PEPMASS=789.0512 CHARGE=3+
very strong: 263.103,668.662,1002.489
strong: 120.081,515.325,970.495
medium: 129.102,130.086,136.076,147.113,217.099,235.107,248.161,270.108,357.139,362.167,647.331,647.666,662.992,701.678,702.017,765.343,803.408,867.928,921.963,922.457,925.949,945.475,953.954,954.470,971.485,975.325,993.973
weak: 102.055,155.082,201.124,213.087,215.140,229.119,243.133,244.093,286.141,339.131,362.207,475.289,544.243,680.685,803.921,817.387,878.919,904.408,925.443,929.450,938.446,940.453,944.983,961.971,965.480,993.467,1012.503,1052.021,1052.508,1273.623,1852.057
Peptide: FDVPGDENAEM[Oxidation]DARTILLNTK
ID confidence: 0.99
Modified residues: oxidation on M11
Elemental formula: C100H161N27O37S
Calculated monoisotopic mass: 2364.1267 Da
Error: +2.1 ppm
Share of listed intensity explained: 63%
From protein: Ras GTPase-activating-like protein IQGAP1 (IQGAP1, P46940)
Protein positions: 1369-1389
Observed mass: 2364.132 Da
Fragment annotation: 102.055 [E immonium], 120.081 [F immonium], 129.102 [y1-18], 130.086 [y1-17], 147.113 [y1], 155.082 [internal PG], 215.140 [internal TI], 235.107 [a2], 244.093 [internal EN], 248.161 [y2], 263.103 [b2], 270.108 [internal PGD], 362.167 [b3], 362.207 [y3], 475.289 [y4], 515.325 [y9^2], 668.662 [y18^3], 803.408 [y14^2], 867.928 [y15^2], 921.963 [y17-64^2], 925.443 [y16^2], 953.954 [y17^2], 993.467 [b18-18^2], 993.973 [b18-17^2], 1002.489 [b18^2], 1052.021 [y19^2]

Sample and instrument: The origin of the sample is Homo sapiens. The sample: material: colorectal tissue, microdissected cells (FFPE); clinical group: normal mucosa. Peptides were generated by digestion with trypsin. The fragmentation method was HCD.